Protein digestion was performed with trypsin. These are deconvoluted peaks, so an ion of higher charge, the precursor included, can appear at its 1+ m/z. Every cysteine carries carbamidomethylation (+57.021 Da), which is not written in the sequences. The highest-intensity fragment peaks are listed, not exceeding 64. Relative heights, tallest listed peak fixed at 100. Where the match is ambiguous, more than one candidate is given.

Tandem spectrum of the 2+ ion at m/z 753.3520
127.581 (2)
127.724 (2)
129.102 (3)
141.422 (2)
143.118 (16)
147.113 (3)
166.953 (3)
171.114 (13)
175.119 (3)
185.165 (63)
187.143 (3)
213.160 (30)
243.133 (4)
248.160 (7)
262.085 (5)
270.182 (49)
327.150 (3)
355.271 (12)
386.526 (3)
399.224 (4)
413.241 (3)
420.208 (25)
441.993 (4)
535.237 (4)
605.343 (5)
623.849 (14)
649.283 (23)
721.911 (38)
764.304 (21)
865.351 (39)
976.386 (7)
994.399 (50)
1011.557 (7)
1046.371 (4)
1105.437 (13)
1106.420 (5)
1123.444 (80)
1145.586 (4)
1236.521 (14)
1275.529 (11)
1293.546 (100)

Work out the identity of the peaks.
1293.546 y12; 1123.444 y10; 185.165 a2; 994.399 y9; 270.182 b3; 865.351 y8; 213.160 b2; 420.208 y4; 649.283 y6; 764.304 y7; 143.118 LG-CO internal; 1236.521 y11; 1105.437 y10-H2O; 171.114 LG internal; 1275.529 y12-H2O; 248.160 y2; 976.386 y9-H2O; 1106.420 y10-NH3; 243.133 LE internal; 535.237 y5; 147.113 y1; 413.241 LGLE internal; 129.102 y1-H2O

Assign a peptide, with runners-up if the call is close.
VLGLEETDNDGDTK [0.99]